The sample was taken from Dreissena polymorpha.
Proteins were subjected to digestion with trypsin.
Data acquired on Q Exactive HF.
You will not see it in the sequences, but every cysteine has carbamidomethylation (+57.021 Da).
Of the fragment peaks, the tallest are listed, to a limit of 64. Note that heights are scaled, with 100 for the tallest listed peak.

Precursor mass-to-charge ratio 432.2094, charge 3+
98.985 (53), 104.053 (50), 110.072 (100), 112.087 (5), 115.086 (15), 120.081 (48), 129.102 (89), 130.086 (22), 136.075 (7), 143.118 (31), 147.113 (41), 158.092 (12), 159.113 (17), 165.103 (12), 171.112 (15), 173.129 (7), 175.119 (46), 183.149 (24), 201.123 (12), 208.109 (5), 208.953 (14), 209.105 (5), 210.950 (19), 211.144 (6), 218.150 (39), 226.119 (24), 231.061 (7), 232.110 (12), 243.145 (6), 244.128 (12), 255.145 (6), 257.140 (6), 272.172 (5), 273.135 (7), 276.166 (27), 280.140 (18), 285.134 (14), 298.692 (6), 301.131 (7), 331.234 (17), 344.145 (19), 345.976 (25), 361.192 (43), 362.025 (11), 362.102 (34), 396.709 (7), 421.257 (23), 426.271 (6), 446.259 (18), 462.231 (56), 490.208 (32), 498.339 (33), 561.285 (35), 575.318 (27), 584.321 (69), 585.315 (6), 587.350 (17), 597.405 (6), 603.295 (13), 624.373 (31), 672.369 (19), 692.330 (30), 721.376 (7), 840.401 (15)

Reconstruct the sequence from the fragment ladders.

The 3+ precursor ion, m/z 432.2094, has neutral mass 1293.606 Da.

y series | from C-terminus | start H2O + H+ (19.018):
y1 147.113: +128.095 = K
y2 218.150: +71.037 = A
y3 331.234: +113.084 = L/I
y4 446.259: +115.025 = D
y5 561.285: +115.026 = D
y6 692.330: +131.045 = M
Whole peptide (MH+) minus the last y ion: 602.28 = a gap that this step does not resolve

Here is the b series, read from the N-terminus and starting from a proton (1.007):
b2 243.145: +242.138 = maybe E + L/I, or K + N; order not shown
b4 490.208: +247.063 = maybe C(+57.02) + S; order not shown
b5 603.295: +113.087 = L/I

From these steps alone: <242.138><247.063>LMDDLAK. L = Leu or Ile.

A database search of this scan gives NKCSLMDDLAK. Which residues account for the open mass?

NK accounts for the 242.138 gap (calc. 242.138).
C(+57.02)S accounts for the 247.063 gap (calc. 247.063).
Total: 1293.606 Da calculated, 1293.606 Da from the precursor.

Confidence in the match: confident, 99%
Assigned peaks: y1-H2O (129.102), immonium M (104.053), y1 (147.113), y2 (218.150), y5 (561.285), int. MDD (362.102), b4 (490.208), y6 (692.330), b2-NH3 (226.119), y1-NH3 (130.086), int. DDL (344.145), y4 (446.259), y3 (331.234), b5 (603.295), y2-NH3 (201.123), b2 (243.145)